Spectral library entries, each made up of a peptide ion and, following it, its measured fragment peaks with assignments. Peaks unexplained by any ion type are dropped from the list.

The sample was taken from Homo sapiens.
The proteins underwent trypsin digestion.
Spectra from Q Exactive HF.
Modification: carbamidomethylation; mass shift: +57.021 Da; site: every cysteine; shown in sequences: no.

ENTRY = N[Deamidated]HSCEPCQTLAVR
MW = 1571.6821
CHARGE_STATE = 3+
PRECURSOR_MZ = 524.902
m/z & rel_int & Ion \\
110.072 & 2844 & imm(H) \\
129.113 & 810 & imm(R) \\
133.043 & 1737 & imm(C(cam)) \\
158.092 & 783 & y1-NH3+ \\
175.119 & 6183 & y1+ \\
225.098 & 869 & a2+ \\
253.093 & 3765 & b2+ \\
274.188 & 869 & y2+ \\
340.125 & 765 & b3+ \\
345.225 & 4280 & y3+ \\
458.307 & 5390 & y4+ \\
500.156 & 2266 & b4+ \\
559.357 & 8968 & y5+ \\
611.187 & 1702 & b5-H2O+ \\
629.197 & 9999 & b5+ \\
669.398 & 1728 & y6-H2O+ \\
670.391 & 2874 & y6-NH3+ \\
687.414 & 6574 & y6+ \\
726.257 & 728 & b6+ \\
847.443 & 1934 & y7+ \\
How sure: 98%

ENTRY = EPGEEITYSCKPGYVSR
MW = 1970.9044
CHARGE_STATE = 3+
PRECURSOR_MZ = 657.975
m/z & rel_int & Ion \\
136.076 & 1827 & imm(Y) \\
175.119 & 1869 & y1+ \\
209.092 & 3237 & b2-H2O+ \\
298.103 & 1658 & int(GEE-H2O) \\
316.114 & 2163 & int(GEE) \\
395.157 & 1374 & b4-H2O+ \\
524.196 & 1338 & b5-H2O+ \\
527.261 & 1398 & y9++ \\
608.783 & 1902 & y10++ \\
678.358 & 9999 & y6+ \\
715.855 & 1866 & y12++ \\
780.377 & 1390 & y13++ \\
806.446 & 593 & y7+ \\
873.416 & 882 & y15++ \\
966.474 & 655 & y8+ \\
1053.511 & 2118 & y9+ \\
1216.566 & 679 & y10+ \\
How sure: 99%

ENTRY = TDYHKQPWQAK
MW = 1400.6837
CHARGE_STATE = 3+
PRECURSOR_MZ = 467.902
m/z & rel_int & Ion \\
101.071 & 1341 & imm(Q) \\
110.072 & 6161 & imm(H) \\
129.102 & 9999 & y1-H2O+ \\
130.086 & 3249 & y1-NH3+ \\
136.076 & 5527 & imm(Y) \\
147.113 & 4016 & y1+ \\
189.087 & 2070 & a2+ \\
201.123 & 4287 & y2-NH3+ \\
217.081 & 1900 & b2+ \\
218.149 & 1449 & y2+ \\
266.161 & 1188 & int(HK) \\
301.130 & 3757 & int(YH) \\
315.175 & 1266 & y5++ \\
328.197 & 1182 & y3-H2O+ \\
329.182 & 1218 & y3-NH3+ \\
346.206 & 1764 & y3+ \\
532.291 & 1660 & y4+ \\
557.283 & 1093 & int(YHKQ) \\
629.341 & 7695 & y5+ \\
740.377 & 1775 & y6-NH3+ \\
757.399 & 1158 & y6+ \\
885.492 & 3862 & y7+ \\
How sure: 99%